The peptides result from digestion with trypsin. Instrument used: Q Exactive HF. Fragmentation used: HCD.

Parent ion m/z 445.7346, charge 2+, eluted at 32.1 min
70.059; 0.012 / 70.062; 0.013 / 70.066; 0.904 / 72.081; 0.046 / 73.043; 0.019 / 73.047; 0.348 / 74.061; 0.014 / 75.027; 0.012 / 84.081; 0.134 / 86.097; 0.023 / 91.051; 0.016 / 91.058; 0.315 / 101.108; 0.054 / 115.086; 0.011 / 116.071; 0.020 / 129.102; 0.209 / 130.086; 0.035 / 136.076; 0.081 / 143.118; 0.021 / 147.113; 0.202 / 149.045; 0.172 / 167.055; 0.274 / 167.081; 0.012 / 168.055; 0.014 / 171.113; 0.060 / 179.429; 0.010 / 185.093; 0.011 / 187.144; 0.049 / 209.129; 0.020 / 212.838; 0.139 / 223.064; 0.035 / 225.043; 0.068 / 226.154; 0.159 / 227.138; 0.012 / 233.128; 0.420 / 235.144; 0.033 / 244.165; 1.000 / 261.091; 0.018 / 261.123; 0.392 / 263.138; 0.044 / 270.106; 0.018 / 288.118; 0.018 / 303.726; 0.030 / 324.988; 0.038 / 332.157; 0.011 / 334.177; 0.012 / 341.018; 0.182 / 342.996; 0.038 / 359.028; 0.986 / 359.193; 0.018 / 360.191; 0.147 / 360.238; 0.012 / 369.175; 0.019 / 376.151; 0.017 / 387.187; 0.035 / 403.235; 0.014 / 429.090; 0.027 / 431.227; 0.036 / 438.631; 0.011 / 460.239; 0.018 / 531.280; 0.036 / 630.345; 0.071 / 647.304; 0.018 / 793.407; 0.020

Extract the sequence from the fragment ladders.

From precursor m/z 445.7346 and charge 2+, the neutral mass comes to 889.455 Da.

Starting from water plus a proton (19.018), the y series reads from the C-terminus:
y1 147.113: +128.095 = K
y2 244.165: +97.052 = P
y3 359.193: +115.028 = D
y4 460.239: +101.046 = T
y5 531.280: +71.041 = A
y6 630.345: +99.065 = V
y7 793.407: +163.062 = Y
Taking the last y ion from MH+ leaves 97.05 = P

The b-ion series, read from the N-terminus, with a start of 1.007 (one proton):
b2 261.123: +260.116 = tentatively L/I + M(+15.99), or P + Y, order unknown
b3 360.191: +99.068 = V
b4 431.227: +71.036 = A
b6 647.304: +216.077 = tentatively C + L/I, or D + T, or E + S, order unknown
Mass difference, last b ion to MH+ minus H2O: 225.15 = tentatively K + P, order unknown

Calculated mass 889.455 Da; matched peptide PYVATDPK.

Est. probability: 99%
Identified fragments:
70.066,Imm-P
72.081,Imm-V
74.061,Imm-T
84.081,Imm-K-NH3
101.108,Imm-K
129.102,y1-H2O
130.086,y1-NH3
136.076,Imm-Y
143.118,internal-VA-CO
147.113,y1
171.113,internal-VA
226.154,y2-H2O
227.138,y2-NH3
233.128,a2
235.144,internal-YV-CO
244.165,y2
261.123,b2
263.138,internal-YV
270.106,internal-ATD-H2O
288.118,internal-ATD
334.177,internal-YVA
359.193,y3
360.191,b3
387.187,internal-VATD
403.235,a4
431.227,b4
460.239,y4
531.280,y5
630.345,y6
647.304,b6
793.407,y7